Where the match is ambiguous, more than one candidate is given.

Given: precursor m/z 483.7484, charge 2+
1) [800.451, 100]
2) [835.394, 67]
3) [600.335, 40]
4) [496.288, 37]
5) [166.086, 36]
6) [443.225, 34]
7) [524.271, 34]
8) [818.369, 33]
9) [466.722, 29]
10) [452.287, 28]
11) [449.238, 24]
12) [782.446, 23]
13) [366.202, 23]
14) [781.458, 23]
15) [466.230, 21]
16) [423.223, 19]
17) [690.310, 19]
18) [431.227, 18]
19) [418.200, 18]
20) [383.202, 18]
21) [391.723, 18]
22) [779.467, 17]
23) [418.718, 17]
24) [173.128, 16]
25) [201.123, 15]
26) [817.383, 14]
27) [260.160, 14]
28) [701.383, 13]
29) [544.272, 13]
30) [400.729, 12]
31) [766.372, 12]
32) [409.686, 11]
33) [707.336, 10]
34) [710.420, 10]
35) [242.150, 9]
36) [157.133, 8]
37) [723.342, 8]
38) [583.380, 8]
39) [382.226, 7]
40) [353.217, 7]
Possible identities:
1. SLAGNTYQL [99%]
Modified residues: none
Elemental formula: C42H67N11O15
Calculated mass: 965.4818 Da
Error: +0.5 ppm
Matched intensity: 35%
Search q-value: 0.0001
Source protein: Apolipoprotein L1 (APOL1, O14791)
Organism: Homo sapiens
Fragment assignments:
173.128  a2
201.123  b2
242.150  y2-H2O
260.160  y2
423.223  y3
443.225  b5
524.271  y4
544.272  b6
690.310  b7-NH3
707.336  b7
766.372  y7
817.383  b8-H2O
818.369  b8-NH3
835.394  b8
Another precursor seems to contribute: DASKVVTVF [z=2] - y1 166.086, y3 366.202, b6 600.335, b7 701.383, y7 779.467, b8 800.451

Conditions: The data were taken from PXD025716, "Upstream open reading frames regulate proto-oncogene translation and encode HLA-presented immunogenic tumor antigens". Organism(s): Homo sapiens. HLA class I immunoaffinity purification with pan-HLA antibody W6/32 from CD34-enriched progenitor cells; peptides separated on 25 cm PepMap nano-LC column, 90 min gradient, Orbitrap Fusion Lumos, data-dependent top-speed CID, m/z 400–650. The sample: material: CD34-enriched hematopoietic progenitor cells from mobilized blood; clinical group: benign (no hematological malignancy); extract: HLA class I peptides (W6/32 immunoaffinity); method: nano-LC-MS/MS, Orbitrap Fusion Lumos, CID, positive. Digestion enzyme: none used. The experiment used CID for fragmentation.